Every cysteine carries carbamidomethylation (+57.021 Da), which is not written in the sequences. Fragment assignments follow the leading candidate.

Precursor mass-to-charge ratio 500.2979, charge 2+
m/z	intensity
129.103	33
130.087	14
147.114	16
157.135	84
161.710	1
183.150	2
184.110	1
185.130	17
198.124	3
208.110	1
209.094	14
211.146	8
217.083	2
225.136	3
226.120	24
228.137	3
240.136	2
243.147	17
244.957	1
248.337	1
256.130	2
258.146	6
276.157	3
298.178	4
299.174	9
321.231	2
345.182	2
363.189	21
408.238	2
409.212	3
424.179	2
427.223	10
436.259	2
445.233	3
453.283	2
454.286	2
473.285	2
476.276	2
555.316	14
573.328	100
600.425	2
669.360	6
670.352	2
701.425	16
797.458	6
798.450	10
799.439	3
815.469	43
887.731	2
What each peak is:
m/z 129.103: y1-H2O+
m/z 130.087: y1-NH3+
m/z 147.114: y1+
m/z 157.135: a2+
m/z 183.150: internal PL-CO
m/z 185.130: b2+
m/z 211.146: internal PL
m/z 217.083: internal SE
m/z 228.137: internal IN
m/z 243.147: internal NK
m/z 258.146: y2-H2O+
m/z 276.157: y2+
m/z 298.178: internal PLS
m/z 299.174: b3+
m/z 345.182: y3-H2O+
m/z 363.189: y3+
m/z 408.238: y7++
m/z 427.223: internal PLSE
m/z 453.283: internal INKP
m/z 476.276: y4+
m/z 555.316: y5-H2O+
m/z 573.328: y5+
m/z 701.425: y6+
m/z 797.458: y7-H2O+
m/z 815.469: y7+
Top candidate: AINKPLSEK (99%)
Precursor error: +5.2 ppm
Share of listed intensity explained: 82%
Bond coverage: 7 of 8
Protein: Cytochrome P450 1A2 (CYP1A2, P05177)
Residues: 439-447
Observed mass: 998.581 Da

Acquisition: Organism: Homo sapiens. Precursor fragmentation: HCD.